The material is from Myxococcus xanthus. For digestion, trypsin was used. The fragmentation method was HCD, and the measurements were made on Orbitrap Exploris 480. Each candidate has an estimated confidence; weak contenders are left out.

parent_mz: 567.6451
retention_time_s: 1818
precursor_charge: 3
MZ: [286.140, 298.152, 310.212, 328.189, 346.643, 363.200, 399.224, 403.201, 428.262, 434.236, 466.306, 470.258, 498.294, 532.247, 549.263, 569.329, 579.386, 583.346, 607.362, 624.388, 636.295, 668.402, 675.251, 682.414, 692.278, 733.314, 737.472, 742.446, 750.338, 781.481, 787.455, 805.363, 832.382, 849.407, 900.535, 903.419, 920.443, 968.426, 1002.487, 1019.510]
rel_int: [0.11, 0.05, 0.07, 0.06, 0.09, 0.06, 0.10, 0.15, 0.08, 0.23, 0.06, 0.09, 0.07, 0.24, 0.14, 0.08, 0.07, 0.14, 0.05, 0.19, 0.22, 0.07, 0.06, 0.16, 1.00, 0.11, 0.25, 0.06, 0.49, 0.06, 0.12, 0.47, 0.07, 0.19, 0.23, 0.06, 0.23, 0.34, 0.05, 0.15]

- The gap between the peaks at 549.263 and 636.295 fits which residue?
  The match is serine (S): gap 87.032, residue mass 87.032.

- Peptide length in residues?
  17 residues in total.

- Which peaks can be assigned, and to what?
  363.20: y3 | 434.24: y4 | 549.26: y5 | 636.30: y6 | 750.34: y7 | 849.41: y8 | 920.44: y9 | 1019.51: y10 | 470.26: b5 | 583.35: b6 | 682.41: b7 | 781.48: b8 | 733.31: y7-NH3 | 832.38: y8-NH3 | 903.42: y9-NH3 | 1002.49: y10-NH3 | 286.14: int. ADV | 328.19: int. DVL | 399.22: int. LADV

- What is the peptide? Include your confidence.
  ALADVLVVAVNSDASTR
Conf.: 0.99